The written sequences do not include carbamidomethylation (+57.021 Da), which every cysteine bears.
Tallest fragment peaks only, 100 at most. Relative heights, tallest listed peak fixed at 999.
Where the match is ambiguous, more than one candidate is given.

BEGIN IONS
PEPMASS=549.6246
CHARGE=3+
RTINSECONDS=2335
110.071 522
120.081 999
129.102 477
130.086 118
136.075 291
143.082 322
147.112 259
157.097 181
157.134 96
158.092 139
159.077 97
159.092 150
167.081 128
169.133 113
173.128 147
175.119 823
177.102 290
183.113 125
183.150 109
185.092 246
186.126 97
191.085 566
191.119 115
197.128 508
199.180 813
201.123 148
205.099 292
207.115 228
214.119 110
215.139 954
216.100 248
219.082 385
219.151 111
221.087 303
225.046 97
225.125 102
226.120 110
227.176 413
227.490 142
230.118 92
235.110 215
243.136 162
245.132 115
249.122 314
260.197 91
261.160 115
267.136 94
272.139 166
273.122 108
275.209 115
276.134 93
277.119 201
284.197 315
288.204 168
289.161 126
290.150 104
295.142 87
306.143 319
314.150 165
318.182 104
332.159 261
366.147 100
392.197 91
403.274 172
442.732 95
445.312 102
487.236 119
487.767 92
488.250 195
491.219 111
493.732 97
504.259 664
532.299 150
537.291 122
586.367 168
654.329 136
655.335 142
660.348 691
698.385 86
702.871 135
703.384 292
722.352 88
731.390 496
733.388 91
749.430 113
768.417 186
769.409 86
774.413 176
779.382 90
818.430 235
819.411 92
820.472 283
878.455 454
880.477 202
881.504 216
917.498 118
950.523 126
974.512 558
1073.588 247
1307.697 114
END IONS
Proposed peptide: ELPSFVGKVDEEGLK
Estimated confidence: very strong
Other possibilities: none
PTMs: none; Bond coverage: 7 of 14; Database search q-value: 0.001; Source protein: Protein S100 (S100A2, A0AAA9THS6); Protein's organism: Bos taurus; Stretches of unproven order: E1-L2, S4-F5, K8-G13
Assignments: imm F = 120.081, y1-H2O = 129.102, y1-NH3 = 130.086, y1 = 147.112, a2 = 215.139, b2-H2O = 225.125, b2 = 243.136, y2 = 260.197, y9^2 = 487.767, y10^2 = 537.291, b6-H2O = 655.335, y13^2 = 702.871, y8 = 917.498, y9 = 974.512, y10 = 1073.588, y12 = 1307.697
Looks chimeric with: SMFAGVPTMR (2+, m/z 548.77): y1 = 175.119, b2 = 219.082, b3 = 366.147, y4 = 504.259, y6 = 660.348, y7 = 731.390, y8 = 878.455

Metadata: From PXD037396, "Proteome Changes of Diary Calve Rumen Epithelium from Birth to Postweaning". Sample origin: Bos taurus. Sample details: strain: Holstein; material: rumen epithelium. The digest was prepared with trypsin. Measured on Q Exactive HF (HCD).